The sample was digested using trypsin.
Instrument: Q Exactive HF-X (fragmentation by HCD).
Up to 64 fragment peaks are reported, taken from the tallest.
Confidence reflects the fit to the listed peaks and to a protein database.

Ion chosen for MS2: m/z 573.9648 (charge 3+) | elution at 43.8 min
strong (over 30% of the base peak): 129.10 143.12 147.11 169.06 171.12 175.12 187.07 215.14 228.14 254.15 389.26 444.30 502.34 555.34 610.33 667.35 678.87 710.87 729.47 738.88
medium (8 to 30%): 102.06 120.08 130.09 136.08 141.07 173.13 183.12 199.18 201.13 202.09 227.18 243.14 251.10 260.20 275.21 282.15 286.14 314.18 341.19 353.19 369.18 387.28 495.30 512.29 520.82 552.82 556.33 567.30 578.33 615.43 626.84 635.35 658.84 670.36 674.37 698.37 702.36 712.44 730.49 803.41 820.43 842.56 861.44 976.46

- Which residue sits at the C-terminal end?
  Lysine, written K.

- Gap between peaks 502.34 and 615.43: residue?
  They sit 113.09 apart, and that matches leucine or isoleucine (L/I) (residue mass 113.08).

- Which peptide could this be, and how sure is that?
    EGLSNDDM(+15.99)LNILNKK - 99%

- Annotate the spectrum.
  y1 = 147.11 | y2 = 275.21 | y3 = 389.26 | y4 = 502.34 | y5 = 615.43 | y6 = 729.47 | y7 = 842.56 | y8++ = 495.30 | y9++ = 552.82 | y10++ = 610.33 | y11++ = 667.35 | y12++ = 710.87 | b2 = 187.07 | y1-H2O = 129.10 | y1-NH3 = 130.09 | y6-NH3 = 712.44 | y9-CH4SO++ = 520.82 | y10-CH4SO++ = 578.33 | y11-CH4SO++ = 635.35 | y11-NH3++ = 658.84 | y12-CH4SO++ = 678.87 | y12-NH3++ = 702.36 | b2-H2O = 169.06 | b3-H2O = 282.15 | b4-H2O = 369.18 | a1 = 102.06 | internal-GL-CO = 143.12 | internal-GL = 171.12 | internal-LS-CO = 173.13 | internal-LS-H2O = 183.12 | internal-IL-CO = 199.18 | internal-LS = 201.13 | internal-SN = 202.09 | internal-IL = 227.18 | internal-LN = 228.14

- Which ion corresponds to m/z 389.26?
  The ion y3 accounts for m/z 389.26: the last 3 residues (NKK), charge 1+.

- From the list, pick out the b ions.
  b2.

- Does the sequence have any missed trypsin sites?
  1 altogether: after K14.

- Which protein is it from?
  Acetate kinase (ackA, A0AB35FXS6, Leuconostoc gelidum), residues 278 to 292 (other genes whose proteins hold it: 1).